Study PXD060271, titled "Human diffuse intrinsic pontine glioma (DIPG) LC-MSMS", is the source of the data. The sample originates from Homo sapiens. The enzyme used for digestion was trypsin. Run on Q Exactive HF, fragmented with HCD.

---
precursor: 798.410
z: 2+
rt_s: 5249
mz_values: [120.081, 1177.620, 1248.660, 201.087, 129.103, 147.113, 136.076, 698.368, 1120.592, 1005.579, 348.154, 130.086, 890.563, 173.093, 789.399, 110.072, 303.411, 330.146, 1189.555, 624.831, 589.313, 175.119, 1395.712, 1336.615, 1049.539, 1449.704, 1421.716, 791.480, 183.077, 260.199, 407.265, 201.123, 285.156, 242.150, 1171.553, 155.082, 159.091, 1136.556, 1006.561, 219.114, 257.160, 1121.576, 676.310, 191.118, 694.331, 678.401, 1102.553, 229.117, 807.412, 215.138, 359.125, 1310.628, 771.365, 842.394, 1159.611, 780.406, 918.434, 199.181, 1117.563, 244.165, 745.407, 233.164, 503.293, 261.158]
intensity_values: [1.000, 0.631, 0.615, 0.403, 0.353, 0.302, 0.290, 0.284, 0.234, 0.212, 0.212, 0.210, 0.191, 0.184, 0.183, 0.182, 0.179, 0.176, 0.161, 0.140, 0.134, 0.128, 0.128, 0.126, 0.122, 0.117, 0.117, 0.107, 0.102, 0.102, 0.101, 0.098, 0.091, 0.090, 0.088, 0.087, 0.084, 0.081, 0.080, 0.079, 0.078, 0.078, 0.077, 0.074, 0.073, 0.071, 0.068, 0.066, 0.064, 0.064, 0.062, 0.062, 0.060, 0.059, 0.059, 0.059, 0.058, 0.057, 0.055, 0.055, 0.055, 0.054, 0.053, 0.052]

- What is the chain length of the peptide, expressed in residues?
  Residues: 14.

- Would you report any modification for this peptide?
  None.

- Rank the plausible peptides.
  * EAFAGDDVIRDFLK (99%)

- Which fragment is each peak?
  120.081 Imm-F, 129.103 y1-H2O, 130.086 y1-NH3, 147.113 y1, 173.093 a2, 183.077 b2-H2O, 191.118 internal-AF-CO, 201.087 b2, 219.114 internal-AF, 233.164 internal-FL-CO, 260.199 y2, 261.158 internal-FL, 330.146 b3-H2O, 348.154 b3, 407.265 y3, 503.293 y8++, 589.313 y10++, 624.831 y11++, 678.401 y5, 698.368 y12++, 789.399 precursor-H2O++, 791.480 y6, 890.563 y7, 918.434 b9, 1005.579 y8, 1120.592 y9, 1159.611 y10-H2O, 1171.553 b11-H2O, 1177.620 y10, 1189.555 b11, 1248.660 y11, 1336.615 b12, 1395.712 y12, 1421.716 a13, 1449.704 b13

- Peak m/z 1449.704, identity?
  mz=1449.704; ion=b13; description=the first 13 residues (EAFAGDDVIRDFL), charge 1+